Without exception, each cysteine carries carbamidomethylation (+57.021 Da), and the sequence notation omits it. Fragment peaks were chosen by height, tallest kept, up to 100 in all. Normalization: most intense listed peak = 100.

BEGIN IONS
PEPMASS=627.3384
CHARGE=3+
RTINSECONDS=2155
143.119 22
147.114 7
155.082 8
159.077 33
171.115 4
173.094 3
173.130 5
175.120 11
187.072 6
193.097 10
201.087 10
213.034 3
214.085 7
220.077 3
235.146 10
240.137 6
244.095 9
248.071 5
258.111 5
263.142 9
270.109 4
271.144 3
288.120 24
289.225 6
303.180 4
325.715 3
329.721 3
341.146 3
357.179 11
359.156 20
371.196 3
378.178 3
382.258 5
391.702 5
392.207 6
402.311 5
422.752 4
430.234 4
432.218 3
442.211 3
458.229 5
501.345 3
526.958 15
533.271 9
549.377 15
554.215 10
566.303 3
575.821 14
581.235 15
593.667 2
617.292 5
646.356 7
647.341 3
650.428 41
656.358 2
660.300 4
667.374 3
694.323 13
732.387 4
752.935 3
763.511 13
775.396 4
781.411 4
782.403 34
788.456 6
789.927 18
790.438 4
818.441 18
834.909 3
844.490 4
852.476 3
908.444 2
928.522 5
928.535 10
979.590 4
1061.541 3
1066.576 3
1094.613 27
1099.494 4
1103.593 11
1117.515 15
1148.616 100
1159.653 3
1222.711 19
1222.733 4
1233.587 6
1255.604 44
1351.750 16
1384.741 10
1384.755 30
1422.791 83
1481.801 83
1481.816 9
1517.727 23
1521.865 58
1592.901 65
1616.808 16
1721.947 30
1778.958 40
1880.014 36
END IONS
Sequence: TGEAVAEKDSEITFIK(+14.02)K (prob. 80%); or TGEAVAEKDSEITFIKK(+14.02) (prob. 10%)
The doubt is over which residue is modified.
Protein: Complement C5 (C5, P01031) | Neutral mass: 1878.993 Da
Fragment matches for the leading candidate: 147.114 [y1], 289.225 [y2], 402.311 [y3], 549.377 [y4], 650.428 [y5], 325.715 [y5^2], 763.511 [y6], 382.258 [y6^2], 979.590 [y8], 1094.613 [y9], 1222.711 [y10], 1351.750 [y11], 1422.791 [y12], 1521.865 [y13], 1592.901 [y14], 1721.947 [y15], 1778.958 [y16], 159.077 [b2], 288.120 [b3], 359.156 [b4], 458.229 [b5], 1117.515 [b11], 667.374 [y11-18^2], 852.476 [y15-18^2], 270.109 [b3-18], 341.146 [b4-18], 442.211 [b9-18^2], 1099.494 [b11-18], 430.234 [a5], 1880.014 [p], 143.119 [internal AV-28], 171.115 [internal AV], 173.094 [internal EA-28], 187.072 [internal GE], 201.087 [internal EA], 258.111 [internal GEA], 357.179 [internal GEAV], 371.196 [internal EAVA]

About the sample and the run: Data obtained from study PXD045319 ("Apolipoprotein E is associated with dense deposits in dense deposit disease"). The sample is from Homo sapiens. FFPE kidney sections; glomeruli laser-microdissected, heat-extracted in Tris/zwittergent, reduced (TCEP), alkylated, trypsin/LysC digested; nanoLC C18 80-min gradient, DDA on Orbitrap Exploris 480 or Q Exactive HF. The sample: material: laser-microdissected glomeruli (FFPE kidney biopsy); clinical group: dense deposit disease. Cleaved with trypsin.